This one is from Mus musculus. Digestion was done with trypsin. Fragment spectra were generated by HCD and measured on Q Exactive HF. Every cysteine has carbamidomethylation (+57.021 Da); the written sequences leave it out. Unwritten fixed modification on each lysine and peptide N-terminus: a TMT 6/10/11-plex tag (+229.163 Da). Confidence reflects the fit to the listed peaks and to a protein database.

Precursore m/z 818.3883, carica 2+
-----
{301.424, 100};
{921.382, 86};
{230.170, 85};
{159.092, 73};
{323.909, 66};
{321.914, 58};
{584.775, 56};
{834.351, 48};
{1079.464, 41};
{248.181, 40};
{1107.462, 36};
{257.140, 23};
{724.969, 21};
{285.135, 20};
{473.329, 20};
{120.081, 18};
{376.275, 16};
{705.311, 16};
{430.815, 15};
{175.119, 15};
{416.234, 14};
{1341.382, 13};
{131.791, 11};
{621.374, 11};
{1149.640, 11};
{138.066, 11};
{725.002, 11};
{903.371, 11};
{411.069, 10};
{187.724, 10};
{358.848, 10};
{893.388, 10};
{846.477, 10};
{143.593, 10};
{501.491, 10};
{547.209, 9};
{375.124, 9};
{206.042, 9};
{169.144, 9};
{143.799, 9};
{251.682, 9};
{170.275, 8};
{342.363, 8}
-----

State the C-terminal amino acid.
The residue is leucine or isoleucine (L/I).

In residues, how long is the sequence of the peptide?
A total of 11 residues.

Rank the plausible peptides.
#1 GECEESWIHFI - high, 95%

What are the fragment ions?
immonium F at 120.081; immonium W at 159.092; whole tag at 230.170; b2 at 416.234; b4 at 705.311; b5 at 834.351; a6 at 893.388; b6-H2O at 903.371; b6 at 921.382; a7 at 1079.464; b7 at 1107.462